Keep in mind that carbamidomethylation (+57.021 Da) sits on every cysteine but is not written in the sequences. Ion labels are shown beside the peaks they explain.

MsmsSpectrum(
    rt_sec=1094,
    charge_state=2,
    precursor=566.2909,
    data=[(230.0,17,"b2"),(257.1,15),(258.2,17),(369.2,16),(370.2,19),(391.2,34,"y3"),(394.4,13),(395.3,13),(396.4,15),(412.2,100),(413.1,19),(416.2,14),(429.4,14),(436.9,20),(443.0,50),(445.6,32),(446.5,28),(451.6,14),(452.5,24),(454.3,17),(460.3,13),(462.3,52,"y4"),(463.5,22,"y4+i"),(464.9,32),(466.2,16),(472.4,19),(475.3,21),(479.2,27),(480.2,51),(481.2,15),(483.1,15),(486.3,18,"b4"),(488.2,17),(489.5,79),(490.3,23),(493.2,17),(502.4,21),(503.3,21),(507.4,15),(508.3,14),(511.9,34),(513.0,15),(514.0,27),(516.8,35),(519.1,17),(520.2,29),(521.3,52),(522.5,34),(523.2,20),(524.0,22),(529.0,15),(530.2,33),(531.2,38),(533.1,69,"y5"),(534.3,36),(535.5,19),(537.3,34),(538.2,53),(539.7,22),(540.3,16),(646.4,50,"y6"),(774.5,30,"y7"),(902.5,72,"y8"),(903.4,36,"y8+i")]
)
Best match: TQQQLAASER - firm, 99%
Molecular formula: C45H78N16O18
Monoisotopic mass: 1130.5680 Da
Mass error: -0.7 ppm
Cleavages seen: 6 of 9
Protein match: RNA-editing substrate-binding complex 6 protein domain-containing protein (TCDM_01202, V5BQI6)
Protein positions: 32-41
Species: Trypanosoma cruzi
Order not shown by the fragments: T1-Q2, S8-R10

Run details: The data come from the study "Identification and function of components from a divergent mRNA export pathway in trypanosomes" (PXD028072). Taxon: Trypanosoma cruzi Dm28c. Proteolysis: trypsin. Analysis was carried out on LTQ Orbitrap XL ETD. Fragment m/z values are accurate only to about 0.5.